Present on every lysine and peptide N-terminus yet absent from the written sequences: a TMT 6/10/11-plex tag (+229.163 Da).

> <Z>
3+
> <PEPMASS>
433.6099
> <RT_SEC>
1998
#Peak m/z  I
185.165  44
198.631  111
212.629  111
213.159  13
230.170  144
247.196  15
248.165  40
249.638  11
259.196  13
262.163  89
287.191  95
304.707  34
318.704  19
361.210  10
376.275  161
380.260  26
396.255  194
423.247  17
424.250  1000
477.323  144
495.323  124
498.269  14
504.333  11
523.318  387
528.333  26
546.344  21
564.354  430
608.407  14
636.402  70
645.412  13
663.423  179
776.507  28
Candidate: GHVLVSTK (confident)
Calculated monoisotopic mass: 1297.8124 Da; Matched intensity: 91%; Backbone bonds with an ion: 7 of 7; Protein's organism: Drosophila melanogaster; Stretches of unproven order: none
Interpreted peaks: 424.250 b2, 564.354 y3, 523.318 b3, 396.255 a2, 663.423 y4, 376.275 y1, 230.170 tag ion, 477.323 y2, 495.323 a3, 212.629 b2(2+), 287.191 b1, 262.163 b3(2+), 636.402 b4, 185.165 int(VL-CO), 776.507 y5, 546.344 y3-H2O, 318.704 b4(2+), 608.407 a4, 213.159 int(VL), 645.412 y4-H2O, 259.196 a1

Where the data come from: Sample species: Drosophila melanogaster. Conditions of this sample: run type: fraction series; strain: w1118; material: thorax (skeletal muscle), male; mixed conditions: age 1 week and 8 weeks; fraction: 3. Digestion was done with trypsin. Fragment spectra were generated by HCD and measured on Orbitrap Fusion.